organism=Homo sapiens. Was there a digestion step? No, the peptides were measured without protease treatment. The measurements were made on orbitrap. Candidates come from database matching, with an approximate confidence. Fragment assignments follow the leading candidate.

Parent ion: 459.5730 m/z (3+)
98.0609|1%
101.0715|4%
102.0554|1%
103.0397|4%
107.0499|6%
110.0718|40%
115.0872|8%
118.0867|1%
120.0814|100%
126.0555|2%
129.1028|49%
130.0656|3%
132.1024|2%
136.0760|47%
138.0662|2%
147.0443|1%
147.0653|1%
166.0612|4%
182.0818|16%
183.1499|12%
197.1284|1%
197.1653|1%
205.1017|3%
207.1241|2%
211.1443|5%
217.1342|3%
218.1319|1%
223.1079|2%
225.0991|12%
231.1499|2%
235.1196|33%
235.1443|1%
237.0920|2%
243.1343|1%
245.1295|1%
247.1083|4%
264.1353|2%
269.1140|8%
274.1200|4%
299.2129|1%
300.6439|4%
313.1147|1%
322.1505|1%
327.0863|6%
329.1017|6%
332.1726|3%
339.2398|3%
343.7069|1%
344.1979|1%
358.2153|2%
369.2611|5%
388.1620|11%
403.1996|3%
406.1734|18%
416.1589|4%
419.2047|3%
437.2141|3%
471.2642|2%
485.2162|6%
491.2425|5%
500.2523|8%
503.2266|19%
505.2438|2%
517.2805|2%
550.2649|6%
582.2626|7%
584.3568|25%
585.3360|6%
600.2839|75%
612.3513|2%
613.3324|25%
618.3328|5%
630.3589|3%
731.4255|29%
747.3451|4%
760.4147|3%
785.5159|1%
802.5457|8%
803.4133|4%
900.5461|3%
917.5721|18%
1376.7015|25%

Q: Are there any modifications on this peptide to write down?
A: Modifications to report: none.

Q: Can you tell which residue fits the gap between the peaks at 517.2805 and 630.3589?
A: The gap equals 113.0784 and corresponds to leucine or isoleucine (L/I), which has a residue mass of 113.0841.

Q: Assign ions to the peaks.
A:
mz,ion
101.0715,a1
110.0718,imm H
120.0814,imm F
136.0760,imm Y
182.0818,y1
183.1499,internal-PI-CO
207.1241,internal-PH-CO
211.1443,internal-PI
217.1342,internal-FP-CO
225.0991,internal-HS
235.1196,internal-PH
245.1295,internal-FP
264.1353,a2
269.1140,y2
274.1200,b2-H2O
300.6439,y5²⁺
322.1505,internal-PHS
332.1726,internal-PPH
339.2398,internal-KPI
358.2153,internal-PIF
388.1620,y3-H2O
403.1996,b3-NH3
406.1734,y3
419.2047,internal-PPHS
485.2162,y4-H2O
500.2523,b4-NH3
503.2266,y4
517.2805,b4
582.2626,y5-H2O
600.2839,y5
612.3513,b5-H2O
613.3324,b5-NH3
630.3589,b5
747.3451,y6
1376.7015,parent

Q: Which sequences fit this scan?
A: QYKPIFPPHSY
Reliability: very high

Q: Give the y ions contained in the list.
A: y1, y2, y3, y4, y5 and y6.

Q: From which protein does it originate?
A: Homeodomain-interacting protein kinase 3 (HIPK3, Q9H422), residues 1182 to 1192.